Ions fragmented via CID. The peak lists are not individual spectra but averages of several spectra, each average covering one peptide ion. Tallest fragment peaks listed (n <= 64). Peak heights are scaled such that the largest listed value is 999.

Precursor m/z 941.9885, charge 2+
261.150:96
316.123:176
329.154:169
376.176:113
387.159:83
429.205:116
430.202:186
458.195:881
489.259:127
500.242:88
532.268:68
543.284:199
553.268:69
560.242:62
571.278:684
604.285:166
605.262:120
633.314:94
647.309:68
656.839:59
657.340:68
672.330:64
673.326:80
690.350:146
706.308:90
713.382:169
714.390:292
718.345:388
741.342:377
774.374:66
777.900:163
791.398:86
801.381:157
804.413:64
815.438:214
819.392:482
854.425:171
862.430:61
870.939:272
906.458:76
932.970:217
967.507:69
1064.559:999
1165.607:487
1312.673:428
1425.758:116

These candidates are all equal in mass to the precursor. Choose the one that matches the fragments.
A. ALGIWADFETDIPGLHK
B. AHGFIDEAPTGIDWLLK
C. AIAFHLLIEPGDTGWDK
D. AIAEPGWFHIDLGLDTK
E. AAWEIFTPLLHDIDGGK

E
Matched b and y ions by option: 1 for A, 1 for B, 2 for C, 1 for D and 21 for E.

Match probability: 99%
Fragment ions: y10 = 1064.559, b4 = 458.195, b5 = 571.278, y11 = 1165.607, b7 = 819.392, y12 = 1312.673, b6 = 718.345, y7 = 741.342, y15^2 = 870.939, precursor-H2O^2 = 932.970, a5 = 543.284, a4 = 430.202, internal-WE = 316.123, y8 = 854.425, b3 = 329.154, y13^2 = 713.382, y6 = 604.285, y14^2 = 777.900, b7-H2O = 801.381, a6 = 690.350, y5 = 489.259, internal-WEI = 429.205, y13 = 1425.758, y4 = 376.176, y3 = 261.150, internal-AWEI = 500.242, a7 = 791.398, internal-AWE = 387.159, y16^2 = 906.458, b5-H2O = 553.268, y9 = 967.507, y12^2+i = 657.340, y15-NH3^2 = 862.430, y12^2 = 656.839